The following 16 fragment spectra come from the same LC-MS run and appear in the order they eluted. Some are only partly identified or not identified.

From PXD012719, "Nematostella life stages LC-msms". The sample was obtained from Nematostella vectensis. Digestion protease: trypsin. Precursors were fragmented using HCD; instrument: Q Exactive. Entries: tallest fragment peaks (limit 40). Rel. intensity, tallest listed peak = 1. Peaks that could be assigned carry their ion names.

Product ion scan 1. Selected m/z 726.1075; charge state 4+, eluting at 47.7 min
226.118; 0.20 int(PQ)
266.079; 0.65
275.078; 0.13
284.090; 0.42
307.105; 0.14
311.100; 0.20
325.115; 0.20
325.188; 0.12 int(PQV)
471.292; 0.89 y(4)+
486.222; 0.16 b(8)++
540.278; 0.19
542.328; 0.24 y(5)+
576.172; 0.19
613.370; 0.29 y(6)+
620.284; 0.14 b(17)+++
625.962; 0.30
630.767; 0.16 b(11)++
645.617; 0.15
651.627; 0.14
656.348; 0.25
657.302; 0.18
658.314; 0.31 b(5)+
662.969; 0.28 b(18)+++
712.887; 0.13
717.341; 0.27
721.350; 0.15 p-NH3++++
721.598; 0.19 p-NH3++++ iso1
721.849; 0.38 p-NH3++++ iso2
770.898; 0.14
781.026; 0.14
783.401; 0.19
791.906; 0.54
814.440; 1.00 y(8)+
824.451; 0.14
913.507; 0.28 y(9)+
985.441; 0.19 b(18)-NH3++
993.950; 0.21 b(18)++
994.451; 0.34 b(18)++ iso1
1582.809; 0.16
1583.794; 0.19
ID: ERDEKPTDSSDKPTTNGQVSNAAPQVK with an M+2 precursor, 85%

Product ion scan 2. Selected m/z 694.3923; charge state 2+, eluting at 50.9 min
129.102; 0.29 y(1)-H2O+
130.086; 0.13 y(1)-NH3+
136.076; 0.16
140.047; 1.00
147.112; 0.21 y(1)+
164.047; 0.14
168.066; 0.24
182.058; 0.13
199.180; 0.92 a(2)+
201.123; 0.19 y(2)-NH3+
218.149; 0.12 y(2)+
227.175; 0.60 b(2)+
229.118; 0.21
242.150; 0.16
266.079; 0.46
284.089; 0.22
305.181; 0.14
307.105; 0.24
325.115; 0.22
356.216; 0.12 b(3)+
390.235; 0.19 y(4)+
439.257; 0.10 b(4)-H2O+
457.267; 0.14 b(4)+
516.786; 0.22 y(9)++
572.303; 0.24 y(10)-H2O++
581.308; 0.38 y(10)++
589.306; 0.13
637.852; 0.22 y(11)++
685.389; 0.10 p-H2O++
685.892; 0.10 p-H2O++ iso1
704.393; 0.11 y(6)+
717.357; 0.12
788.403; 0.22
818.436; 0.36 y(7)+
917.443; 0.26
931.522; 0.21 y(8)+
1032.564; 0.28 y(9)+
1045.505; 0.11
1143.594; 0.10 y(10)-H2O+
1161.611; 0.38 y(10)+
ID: LLETINK[Carbamidomethyl]ETAAK, 60% or LLETINKE[Carbamidomethyl]TAAK, 15%

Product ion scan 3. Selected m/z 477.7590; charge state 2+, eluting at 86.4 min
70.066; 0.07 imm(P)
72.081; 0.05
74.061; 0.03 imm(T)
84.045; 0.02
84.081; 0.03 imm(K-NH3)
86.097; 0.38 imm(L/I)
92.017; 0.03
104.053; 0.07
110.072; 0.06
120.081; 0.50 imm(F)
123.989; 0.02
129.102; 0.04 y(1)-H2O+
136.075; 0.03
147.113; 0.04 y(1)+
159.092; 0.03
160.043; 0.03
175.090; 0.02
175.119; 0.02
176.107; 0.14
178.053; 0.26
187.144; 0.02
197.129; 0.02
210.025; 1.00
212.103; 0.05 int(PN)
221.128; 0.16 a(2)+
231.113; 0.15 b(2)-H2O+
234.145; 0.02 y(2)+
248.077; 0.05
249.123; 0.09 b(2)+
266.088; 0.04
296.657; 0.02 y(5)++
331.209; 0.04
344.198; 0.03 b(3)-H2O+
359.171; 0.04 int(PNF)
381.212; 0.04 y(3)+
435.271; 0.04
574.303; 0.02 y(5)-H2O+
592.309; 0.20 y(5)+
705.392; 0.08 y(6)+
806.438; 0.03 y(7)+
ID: FTLPNFSK with an M+1 precursor, 99%

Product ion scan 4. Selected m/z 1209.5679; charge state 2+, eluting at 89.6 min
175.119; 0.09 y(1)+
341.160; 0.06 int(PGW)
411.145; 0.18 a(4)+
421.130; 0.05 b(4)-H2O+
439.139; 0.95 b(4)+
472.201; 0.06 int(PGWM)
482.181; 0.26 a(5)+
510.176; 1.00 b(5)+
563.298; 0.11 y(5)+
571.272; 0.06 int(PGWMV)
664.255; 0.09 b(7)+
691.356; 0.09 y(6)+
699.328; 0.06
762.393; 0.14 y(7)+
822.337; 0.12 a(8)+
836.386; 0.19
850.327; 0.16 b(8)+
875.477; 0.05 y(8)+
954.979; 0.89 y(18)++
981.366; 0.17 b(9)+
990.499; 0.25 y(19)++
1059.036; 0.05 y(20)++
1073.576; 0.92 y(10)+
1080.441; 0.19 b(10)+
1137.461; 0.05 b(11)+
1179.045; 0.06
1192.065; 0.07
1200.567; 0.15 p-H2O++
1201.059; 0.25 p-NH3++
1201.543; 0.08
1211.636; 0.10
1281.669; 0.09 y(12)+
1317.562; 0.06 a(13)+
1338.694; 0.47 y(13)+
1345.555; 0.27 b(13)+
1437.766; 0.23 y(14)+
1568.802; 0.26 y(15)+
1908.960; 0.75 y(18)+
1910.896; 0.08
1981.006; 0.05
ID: C[Pyro-carbamidomethyl]GTHAPGWMVGAHPTLAQGMVTR, 70%

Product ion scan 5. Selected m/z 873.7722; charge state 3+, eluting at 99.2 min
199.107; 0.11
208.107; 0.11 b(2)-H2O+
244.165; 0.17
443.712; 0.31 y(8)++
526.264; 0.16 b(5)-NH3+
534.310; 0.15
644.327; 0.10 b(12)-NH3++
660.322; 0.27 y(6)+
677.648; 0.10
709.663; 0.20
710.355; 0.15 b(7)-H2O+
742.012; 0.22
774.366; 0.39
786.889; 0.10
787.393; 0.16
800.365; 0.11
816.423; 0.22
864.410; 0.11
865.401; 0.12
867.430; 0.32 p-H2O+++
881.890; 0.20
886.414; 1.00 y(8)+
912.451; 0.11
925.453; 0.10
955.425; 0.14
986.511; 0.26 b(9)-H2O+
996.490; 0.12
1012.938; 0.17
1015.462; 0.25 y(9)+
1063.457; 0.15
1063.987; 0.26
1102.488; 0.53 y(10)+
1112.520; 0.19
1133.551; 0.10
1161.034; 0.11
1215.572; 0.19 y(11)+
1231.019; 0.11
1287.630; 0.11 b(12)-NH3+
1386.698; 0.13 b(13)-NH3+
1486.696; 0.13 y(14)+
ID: QPIFGANYIKGDVISEPEGGWQGR with an M+1 precursor, 90%

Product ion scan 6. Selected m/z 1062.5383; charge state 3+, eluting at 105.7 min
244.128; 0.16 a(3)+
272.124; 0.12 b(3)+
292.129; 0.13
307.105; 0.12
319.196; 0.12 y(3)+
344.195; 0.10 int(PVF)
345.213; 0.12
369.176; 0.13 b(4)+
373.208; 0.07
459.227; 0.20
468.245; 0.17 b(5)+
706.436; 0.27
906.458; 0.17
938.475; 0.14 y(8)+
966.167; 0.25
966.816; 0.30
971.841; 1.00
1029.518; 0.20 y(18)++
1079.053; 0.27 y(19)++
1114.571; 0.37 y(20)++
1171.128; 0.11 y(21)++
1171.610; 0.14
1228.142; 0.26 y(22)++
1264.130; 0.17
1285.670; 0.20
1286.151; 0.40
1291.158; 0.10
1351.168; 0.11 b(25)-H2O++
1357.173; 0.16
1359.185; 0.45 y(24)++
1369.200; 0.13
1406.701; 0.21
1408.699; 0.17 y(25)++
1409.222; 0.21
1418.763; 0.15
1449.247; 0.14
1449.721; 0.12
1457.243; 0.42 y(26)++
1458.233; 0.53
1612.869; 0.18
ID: N[Deamidated]GVPVFDNLAVNRPC[Carbamidomethyl]VNGPPKGQTWFTAK with an M+1 precursor, 90%

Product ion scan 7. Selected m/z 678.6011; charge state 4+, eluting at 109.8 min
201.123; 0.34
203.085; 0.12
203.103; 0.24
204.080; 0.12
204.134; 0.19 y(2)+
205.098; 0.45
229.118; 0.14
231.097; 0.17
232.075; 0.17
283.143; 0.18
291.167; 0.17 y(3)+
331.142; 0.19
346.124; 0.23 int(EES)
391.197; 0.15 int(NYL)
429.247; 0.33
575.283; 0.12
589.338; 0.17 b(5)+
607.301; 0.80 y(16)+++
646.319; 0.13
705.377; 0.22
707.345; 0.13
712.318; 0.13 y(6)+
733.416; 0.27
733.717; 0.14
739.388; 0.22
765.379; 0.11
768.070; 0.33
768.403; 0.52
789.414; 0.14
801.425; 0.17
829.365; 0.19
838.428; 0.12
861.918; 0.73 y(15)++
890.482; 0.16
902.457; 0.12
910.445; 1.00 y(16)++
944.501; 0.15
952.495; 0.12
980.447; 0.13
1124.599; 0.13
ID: VVNYLSTLPPEDRPFGIVYEESGK with an M+2 precursor, 90%

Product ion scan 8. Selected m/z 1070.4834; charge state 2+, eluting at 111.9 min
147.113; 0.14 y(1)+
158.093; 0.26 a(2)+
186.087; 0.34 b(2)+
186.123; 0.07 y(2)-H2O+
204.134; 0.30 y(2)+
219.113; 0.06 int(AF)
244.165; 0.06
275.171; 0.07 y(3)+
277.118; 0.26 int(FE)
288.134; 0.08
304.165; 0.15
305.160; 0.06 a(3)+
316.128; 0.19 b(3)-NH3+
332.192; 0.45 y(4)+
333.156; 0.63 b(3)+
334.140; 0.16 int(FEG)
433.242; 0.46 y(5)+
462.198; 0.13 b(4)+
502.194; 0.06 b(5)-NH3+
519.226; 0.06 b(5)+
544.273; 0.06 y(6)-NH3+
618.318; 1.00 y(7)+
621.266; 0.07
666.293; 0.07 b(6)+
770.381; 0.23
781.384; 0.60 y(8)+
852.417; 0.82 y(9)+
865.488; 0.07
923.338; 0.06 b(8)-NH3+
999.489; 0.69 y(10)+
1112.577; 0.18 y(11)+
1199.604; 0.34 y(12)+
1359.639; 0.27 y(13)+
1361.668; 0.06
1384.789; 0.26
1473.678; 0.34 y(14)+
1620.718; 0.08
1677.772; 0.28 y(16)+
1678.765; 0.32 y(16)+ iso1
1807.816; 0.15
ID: NAFEGFNC[Carbamidomethyl]SLFAYGQTGAGK with an M+1 precursor, 99%

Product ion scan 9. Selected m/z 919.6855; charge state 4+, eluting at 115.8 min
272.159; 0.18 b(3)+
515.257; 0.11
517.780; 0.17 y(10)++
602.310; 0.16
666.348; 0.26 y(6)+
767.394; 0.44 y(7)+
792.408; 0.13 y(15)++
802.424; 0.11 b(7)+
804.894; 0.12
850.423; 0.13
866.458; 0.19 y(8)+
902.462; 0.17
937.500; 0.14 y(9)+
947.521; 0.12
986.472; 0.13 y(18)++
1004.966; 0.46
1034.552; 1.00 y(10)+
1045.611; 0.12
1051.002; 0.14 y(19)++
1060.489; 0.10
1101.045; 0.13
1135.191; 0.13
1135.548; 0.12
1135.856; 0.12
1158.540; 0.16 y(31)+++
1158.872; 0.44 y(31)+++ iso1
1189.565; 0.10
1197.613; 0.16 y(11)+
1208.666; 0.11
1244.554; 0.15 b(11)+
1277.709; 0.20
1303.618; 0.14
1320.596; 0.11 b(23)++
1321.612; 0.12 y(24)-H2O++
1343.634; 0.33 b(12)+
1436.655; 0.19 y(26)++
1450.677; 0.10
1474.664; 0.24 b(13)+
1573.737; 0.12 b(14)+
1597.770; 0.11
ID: SIAFFVHPDDDVMVEC[Carbamidomethyl]LDGSNKYPAVTGGEYLK with an M+2 precursor, 90%

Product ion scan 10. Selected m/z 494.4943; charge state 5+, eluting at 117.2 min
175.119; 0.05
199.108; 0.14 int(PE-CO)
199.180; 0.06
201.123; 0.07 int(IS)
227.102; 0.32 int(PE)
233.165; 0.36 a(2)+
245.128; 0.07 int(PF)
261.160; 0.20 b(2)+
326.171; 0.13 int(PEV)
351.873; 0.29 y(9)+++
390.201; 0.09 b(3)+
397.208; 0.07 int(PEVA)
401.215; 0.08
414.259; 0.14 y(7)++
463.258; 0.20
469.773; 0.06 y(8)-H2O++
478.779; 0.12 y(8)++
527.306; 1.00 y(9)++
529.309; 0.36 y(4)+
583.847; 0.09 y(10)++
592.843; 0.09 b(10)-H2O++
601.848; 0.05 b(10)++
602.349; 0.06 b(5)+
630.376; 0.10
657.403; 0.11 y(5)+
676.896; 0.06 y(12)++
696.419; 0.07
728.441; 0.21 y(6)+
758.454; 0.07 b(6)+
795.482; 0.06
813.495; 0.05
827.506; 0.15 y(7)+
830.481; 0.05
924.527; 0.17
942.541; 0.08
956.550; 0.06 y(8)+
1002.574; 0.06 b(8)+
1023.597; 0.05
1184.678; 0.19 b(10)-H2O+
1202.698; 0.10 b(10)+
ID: FLEVLRPFISVLPEVAKPERK with an M+1 precursor, 99%

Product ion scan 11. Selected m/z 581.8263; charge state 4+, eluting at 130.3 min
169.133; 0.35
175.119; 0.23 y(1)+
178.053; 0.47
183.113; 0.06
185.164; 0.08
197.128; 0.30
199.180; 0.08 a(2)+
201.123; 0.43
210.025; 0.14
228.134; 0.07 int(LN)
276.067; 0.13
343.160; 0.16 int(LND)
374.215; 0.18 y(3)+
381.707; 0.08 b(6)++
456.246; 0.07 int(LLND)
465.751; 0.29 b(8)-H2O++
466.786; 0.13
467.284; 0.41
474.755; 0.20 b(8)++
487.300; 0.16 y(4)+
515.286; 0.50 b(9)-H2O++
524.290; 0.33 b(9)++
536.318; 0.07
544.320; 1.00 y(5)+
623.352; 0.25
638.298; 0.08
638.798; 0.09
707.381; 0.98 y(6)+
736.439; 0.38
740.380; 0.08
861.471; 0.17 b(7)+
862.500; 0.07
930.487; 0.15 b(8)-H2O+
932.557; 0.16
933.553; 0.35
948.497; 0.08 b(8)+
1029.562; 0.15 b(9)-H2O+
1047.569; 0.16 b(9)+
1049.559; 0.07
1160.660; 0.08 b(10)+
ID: LLHHNFVSVLLNDLYGIQAR with an M+2 precursor, 98%

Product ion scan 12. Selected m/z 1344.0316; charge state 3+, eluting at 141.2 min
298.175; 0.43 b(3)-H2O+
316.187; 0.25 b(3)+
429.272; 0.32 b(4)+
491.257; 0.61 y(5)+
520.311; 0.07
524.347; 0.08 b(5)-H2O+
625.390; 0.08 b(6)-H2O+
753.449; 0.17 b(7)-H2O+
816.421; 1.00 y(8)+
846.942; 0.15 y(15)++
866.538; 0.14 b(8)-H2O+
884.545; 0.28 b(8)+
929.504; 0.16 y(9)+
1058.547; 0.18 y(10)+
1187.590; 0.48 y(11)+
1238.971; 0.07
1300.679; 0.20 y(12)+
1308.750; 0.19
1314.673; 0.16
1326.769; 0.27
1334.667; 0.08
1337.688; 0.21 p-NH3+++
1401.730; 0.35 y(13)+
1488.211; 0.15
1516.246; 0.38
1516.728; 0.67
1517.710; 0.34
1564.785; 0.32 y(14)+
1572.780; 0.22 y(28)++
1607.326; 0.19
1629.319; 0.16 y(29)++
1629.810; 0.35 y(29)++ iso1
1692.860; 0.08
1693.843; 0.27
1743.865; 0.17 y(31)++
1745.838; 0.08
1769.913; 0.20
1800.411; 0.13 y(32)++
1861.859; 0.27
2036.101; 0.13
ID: TTIILTQLIGNYAKEFEVGEDKYTIEEIPLDSGATR with an M+2 precursor, 85% or TTIILTQLIGN[Deamidated]YAKEFEVGEDKYTIEEIPLDSGATR with an M+1 precursor, 5%

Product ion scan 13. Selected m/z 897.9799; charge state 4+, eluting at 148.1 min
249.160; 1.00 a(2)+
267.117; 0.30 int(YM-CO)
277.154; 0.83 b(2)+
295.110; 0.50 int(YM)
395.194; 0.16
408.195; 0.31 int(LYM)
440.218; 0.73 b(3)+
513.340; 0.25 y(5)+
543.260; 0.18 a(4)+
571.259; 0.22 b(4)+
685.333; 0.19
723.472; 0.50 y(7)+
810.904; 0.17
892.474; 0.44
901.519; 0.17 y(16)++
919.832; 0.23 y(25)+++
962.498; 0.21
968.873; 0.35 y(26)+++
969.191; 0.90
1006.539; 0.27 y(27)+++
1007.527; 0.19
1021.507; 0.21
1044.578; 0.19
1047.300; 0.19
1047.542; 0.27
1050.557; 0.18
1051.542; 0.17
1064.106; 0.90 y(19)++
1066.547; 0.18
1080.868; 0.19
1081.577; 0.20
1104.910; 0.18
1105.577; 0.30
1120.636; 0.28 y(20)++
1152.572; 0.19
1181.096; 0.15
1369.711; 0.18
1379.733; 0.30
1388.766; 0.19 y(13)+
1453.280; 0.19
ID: YLYMIFSDDSLLPLDKWVINTEAHPLPVIGK with an M+1 precursor, 90%

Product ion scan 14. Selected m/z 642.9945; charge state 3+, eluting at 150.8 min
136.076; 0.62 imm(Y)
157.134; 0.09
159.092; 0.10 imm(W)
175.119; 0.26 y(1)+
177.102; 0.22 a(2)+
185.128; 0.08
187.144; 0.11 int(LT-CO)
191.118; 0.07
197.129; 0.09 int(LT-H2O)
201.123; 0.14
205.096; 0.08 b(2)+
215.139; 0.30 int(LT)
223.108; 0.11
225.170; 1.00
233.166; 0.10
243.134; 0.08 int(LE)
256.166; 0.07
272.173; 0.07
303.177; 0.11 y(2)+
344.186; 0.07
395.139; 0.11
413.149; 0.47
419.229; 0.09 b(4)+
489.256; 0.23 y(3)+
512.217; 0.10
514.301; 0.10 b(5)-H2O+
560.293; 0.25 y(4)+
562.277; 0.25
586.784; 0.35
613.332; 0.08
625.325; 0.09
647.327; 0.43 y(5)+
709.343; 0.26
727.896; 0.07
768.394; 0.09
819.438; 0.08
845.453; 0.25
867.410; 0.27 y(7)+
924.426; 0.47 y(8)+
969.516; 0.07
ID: GFLTILEDIGGYSAWQR with an M+1 precursor, 99%

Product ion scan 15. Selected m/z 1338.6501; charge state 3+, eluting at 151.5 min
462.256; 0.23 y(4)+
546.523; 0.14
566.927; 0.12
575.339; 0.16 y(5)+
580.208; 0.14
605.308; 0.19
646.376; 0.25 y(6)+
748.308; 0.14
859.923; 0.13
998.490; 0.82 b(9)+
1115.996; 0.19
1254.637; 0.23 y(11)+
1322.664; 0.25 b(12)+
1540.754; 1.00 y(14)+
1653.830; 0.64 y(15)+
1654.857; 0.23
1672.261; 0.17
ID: LGVLRDDNDPNLTYEGDNNMILGQTSNYLMALLDSK with an M+1 precursor, 85%

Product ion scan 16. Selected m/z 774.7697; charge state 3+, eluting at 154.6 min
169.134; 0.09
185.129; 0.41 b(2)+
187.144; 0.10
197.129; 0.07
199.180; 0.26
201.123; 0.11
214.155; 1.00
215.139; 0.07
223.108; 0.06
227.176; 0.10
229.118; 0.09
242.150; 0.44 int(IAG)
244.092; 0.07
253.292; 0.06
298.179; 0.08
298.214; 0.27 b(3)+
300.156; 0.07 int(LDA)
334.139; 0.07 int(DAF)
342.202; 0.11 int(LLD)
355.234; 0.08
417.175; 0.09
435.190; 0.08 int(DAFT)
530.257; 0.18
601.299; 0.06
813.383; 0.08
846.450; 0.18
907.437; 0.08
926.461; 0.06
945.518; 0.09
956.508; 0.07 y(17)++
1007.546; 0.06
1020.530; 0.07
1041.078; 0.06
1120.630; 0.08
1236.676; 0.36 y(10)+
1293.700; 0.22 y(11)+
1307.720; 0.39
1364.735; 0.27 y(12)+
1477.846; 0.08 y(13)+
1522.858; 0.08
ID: AILLDAFTIAGSDEVTFILK[Carbamidomethyl]K, 25% or AILLDAFTIAGSDE[Carbamidomethyl]VTFILKK, 5%